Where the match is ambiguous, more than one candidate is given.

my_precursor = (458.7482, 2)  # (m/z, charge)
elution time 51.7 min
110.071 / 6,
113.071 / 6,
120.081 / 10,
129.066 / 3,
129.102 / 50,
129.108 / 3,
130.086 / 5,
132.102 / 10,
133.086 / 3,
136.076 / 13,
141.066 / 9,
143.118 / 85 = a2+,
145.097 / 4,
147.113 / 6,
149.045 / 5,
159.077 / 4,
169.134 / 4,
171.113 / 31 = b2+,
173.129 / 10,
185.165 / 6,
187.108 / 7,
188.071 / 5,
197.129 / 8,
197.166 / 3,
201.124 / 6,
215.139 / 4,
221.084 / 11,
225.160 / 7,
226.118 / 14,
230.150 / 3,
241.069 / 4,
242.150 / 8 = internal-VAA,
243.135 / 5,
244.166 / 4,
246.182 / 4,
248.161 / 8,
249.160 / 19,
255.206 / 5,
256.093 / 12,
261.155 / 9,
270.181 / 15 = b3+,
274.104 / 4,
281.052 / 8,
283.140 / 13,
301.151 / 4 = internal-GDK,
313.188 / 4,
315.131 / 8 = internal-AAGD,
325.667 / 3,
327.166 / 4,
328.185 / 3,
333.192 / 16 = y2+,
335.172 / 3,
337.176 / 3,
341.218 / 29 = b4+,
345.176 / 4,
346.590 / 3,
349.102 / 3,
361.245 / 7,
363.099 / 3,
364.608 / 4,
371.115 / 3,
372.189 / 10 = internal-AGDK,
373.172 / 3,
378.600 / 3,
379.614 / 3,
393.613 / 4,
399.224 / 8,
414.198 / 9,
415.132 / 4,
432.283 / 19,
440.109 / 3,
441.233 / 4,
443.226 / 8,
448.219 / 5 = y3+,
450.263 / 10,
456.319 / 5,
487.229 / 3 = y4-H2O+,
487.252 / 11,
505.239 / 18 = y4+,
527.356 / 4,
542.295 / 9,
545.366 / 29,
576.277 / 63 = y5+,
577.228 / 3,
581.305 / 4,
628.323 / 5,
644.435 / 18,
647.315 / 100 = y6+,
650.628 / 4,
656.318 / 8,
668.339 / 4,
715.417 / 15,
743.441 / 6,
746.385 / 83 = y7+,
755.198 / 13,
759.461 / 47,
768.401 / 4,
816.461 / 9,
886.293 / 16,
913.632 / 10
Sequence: AVVAAGDKW
Estimated confidence: confident
Mods: none; Chemical formula: C42H65N11O12; Monoisotopic mass: 915.4814 Da; Error: +0.5 ppm; Bond coverage: 6 of 8; From protein: Poly(U)-binding-splicing factor PUF60 (PUF60, Q9UHX1); Measured neutral mass: 915.482 Da
Looks chimeric with: GTDVIALTK (2+), giving y1+ 147.113, b2+ 159.077, y2+ 248.161, b3+ 274.104, y3+ 361.245, b4+ 373.172, y4+ 432.283, y5+ 545.366, y6+ 644.435, y7+ 759.461

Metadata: The sample under study is from Homo sapiens. Experimental condition: material: primary tumor tissue (colon); clinical group: gastrointestinal stromal tumor; extract: HLA class I peptides (W6/32 immunoprecipitation). Protease: none. Data were collected on Orbitrap Ascend.